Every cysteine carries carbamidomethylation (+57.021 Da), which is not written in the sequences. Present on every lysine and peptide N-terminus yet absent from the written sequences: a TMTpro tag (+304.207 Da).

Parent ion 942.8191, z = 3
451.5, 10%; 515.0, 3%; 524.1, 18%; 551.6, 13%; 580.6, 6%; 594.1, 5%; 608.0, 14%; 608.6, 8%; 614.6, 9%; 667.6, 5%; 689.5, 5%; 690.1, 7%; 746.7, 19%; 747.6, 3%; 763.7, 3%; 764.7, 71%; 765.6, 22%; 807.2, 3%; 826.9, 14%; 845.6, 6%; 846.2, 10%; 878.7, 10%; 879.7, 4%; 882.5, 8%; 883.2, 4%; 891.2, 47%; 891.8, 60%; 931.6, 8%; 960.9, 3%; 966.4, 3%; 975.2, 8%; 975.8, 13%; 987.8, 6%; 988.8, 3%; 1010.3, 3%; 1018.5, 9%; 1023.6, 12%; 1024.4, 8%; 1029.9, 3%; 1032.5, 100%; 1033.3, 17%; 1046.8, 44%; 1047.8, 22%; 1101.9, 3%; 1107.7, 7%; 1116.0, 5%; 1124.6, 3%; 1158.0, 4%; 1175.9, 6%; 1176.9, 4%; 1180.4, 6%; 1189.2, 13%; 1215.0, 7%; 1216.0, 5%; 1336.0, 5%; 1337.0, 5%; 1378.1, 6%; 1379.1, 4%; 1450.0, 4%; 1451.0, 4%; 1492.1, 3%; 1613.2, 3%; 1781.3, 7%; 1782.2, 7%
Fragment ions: y1 +K 451.5, y2 +E 580.6, y3 +S 667.6, y4 +P 764.7, y5 +N 878.7, y7 +PA 1046.8, y7^2 524.1, y8 +E 1175.9, y11^2 +YNC 807.2, b3 +AHT 614.6, b6 +PYI 987.8, b7 +N 1101.9, b7^2 551.6, b8 +I 1215.0, b8^2 608.0, b9^2 +Y 689.5, b10^2 +N 746.7, b11^2 +C 826.9, b12^2 +E 891.2, b14^2 +PA 975.2, b15^2 +N 1032.5, y6-H2O 931.6, y4 isotope 765.6, y5 isotope 879.7, b6 isotope 988.8, y7 isotope 1047.8, y8 isotope 1176.9, b8 isotope 1216.0
Best match: AHTPYINIYNCEPANPSEK
Confidence: firm
Modified residues: only the fixed ones
Calculated mass: 2825.4304 Da
Mass error: +1.8 ppm
Explained intensity: 64%
Bond coverage: 13 of 18
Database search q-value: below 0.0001
Source protein: B-lymphocyte antigen CD20 (MS4A1, P11836)
Protein positions: 157-175
Taxon: Homo sapiens
Order taken from the database: A1-T3, P4-I6, P13-A14

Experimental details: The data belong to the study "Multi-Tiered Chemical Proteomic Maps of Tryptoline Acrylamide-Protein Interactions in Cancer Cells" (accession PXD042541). Species: Homo sapiens. Peptides were produced with trypsin as the protease. The data were collected using CID fragmentation. Fragment m/z values are accurate only to about 0.5.